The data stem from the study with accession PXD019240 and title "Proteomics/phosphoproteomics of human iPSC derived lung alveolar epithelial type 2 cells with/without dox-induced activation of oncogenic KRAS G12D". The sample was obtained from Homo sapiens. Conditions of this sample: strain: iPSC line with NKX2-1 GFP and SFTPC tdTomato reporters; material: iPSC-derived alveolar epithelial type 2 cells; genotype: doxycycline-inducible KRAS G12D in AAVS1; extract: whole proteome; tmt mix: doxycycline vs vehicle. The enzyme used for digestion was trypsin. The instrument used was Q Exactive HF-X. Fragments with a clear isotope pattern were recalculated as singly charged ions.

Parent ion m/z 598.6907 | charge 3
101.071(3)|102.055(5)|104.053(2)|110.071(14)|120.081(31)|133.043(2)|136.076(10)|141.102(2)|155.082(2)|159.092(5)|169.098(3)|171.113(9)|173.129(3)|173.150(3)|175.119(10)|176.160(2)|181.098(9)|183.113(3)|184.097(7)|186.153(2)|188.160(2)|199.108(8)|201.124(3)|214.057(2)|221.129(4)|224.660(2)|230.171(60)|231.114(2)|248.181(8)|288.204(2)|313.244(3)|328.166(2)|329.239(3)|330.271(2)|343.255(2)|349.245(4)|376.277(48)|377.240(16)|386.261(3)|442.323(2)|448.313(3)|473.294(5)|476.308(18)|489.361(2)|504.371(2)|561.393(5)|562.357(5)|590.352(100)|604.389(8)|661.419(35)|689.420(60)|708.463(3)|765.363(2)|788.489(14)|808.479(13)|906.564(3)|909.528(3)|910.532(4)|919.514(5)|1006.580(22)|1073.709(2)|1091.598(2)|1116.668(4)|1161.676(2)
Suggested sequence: (tmt)-FVNVVPTFGK(succ)K(tmt)
Match confidence: probable
Competing matches: none found
Mods: a TMT 6/10/11-plex tag on the N-terminus, succinylation on K10 and a TMT 6/10/11-plex tag on K11
Calculated monoisotopic mass: 1793.0493 Da
Explained intensity: 69%
Bond coverage: 9 of 10
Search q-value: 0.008
Protein match: Ubiquitin-like FUBI-ribosomal protein eS30 fusion protein (FAU, P62861)
Position in protein: 116-126
Taxon: Homo sapiens
Explained peaks: b3 590.352, b4 689.420, cleaved tag 230.171, y1 376.277, imm(F) 120.081, y6 1006.580, b2 476.308, b1 377.240, b5 788.489, y4 808.479, internal PT-CO 171.113, internal PT-H2O 181.098, internal PT 199.108, y2 604.389, a3 562.357, a1 349.245, y5 909.528, a2 448.313